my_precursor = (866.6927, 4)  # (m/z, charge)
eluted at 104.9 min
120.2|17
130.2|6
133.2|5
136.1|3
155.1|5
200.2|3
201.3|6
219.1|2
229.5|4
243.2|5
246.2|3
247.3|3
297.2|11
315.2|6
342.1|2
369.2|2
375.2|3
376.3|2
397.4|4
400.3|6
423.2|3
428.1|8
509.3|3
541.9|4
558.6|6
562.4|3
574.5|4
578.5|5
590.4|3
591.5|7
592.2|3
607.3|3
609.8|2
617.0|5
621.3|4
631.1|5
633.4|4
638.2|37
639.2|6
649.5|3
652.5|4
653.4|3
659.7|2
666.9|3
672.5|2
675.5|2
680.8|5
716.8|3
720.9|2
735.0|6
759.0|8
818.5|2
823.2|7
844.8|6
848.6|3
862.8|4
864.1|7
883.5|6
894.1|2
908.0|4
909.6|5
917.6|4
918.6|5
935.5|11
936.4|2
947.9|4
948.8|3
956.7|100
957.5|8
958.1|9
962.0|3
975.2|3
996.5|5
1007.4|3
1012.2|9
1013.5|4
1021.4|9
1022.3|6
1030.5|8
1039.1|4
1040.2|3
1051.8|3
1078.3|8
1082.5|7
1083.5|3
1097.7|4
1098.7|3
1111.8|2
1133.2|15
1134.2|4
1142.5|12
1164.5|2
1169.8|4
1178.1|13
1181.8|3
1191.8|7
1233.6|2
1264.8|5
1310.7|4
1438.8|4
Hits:
1) VTNITDYGAFVELEPGIEGLIHVSEMSWTKK (confidence 0.99)
Modified residues: none
Formula: C157H243N37O49S
Calculated monoisotopic mass: 3462.7381 Da
Error: +1.0 ppm
Share of listed intensity explained: 45%
Species: Methylorubrum extorquens
Neutral mass: 3462.742 Da
Residues the ladder does not order: V1-N3, T5-A9, G16-V23, S24-S27, W28-K31
Annotation: 120.2 [imm F] | 136.1 [imm Y] | 297.2 [b3-18] | 315.2 [b3] | 428.1 [b4] | 562.4 [y4] | 638.2 [y17(3+)] | 908.0 [y16(2+)] | 935.5 [b9] | 936.4 [b9 M+1] | 956.7 [y17(2+)] | 996.5 [y8] | 1012.2 [y18-18(2+)] | 1021.4 [y18(2+)] | 1082.5 [b10] | 1083.5 [b10 M+1] | 1133.2 [y20-18(2+)] | 1142.5 [y20(2+)] | 1164.5 [b11-17] | 1191.8 [y21(2+)] | 1310.7 [b12]

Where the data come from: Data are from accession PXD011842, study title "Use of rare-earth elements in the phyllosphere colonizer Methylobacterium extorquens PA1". Source organism: Methylorubrum extorquens PA1. Sample conditions: strain: PA1; material: bacterial cells. Peptides were produced with trypsin as the protease. Spectra were acquired by HCD fragmentation; the instrument was Orbitrap Fusion. Fragment masses are of low resolution, good to about 0.5 m/z.